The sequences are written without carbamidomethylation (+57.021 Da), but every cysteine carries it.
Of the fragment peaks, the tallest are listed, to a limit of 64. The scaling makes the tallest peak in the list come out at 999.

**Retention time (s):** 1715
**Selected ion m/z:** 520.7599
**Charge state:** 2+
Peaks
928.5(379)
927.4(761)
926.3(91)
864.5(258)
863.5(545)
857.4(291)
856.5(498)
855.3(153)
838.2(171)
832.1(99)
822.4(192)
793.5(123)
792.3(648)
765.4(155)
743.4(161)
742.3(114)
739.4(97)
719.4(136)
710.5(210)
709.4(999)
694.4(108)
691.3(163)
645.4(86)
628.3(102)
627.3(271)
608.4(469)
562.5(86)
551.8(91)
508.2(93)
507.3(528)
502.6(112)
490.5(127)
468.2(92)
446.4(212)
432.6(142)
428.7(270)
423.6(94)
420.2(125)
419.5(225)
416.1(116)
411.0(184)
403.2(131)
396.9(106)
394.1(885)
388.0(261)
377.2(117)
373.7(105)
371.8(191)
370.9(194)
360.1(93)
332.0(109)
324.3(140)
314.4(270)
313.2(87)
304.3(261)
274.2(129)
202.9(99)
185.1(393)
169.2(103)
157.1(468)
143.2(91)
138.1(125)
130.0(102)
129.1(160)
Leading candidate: IAM[Oxidation]TTLCSK
Probability correct: 99%
Modifications: oxidation on M3 | Formula: C42H77N11O15S2 | Theoretical neutral mass: 1039.5042 Da | Error: +1.0 ppm | Bond coverage: 6 of 8 | From protein: T-complex protein 1 subunit beta (CCT2, Q940P8) | Organism: Arabidopsis thaliana
Fragment ions: y6 (709.4), y3 (394.1), y8 (927.4), y4 (507.3), y7 (856.5), y5 (608.4), a2 (157.1), b2 (185.1), y8 iso1 (928.5), y7 iso1 (857.4), y7++ (428.7), a3 (304.3), y6 iso1 (710.5), y1-H2O (129.1), y4 iso1 (508.2)

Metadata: Derived from Arabidopsis thaliana. The sample: treatment: CLE45 peptide; material: roots; dose: 20 nM; time: 3 h treatment; extract: anti-GFP immunoprecipitate, gel lane 15-250 kDa. Protein cleavage by trypsin. These spectra were measured on Orbitrap Fusion. MS2 resolution: low (0.5 m/z tolerance).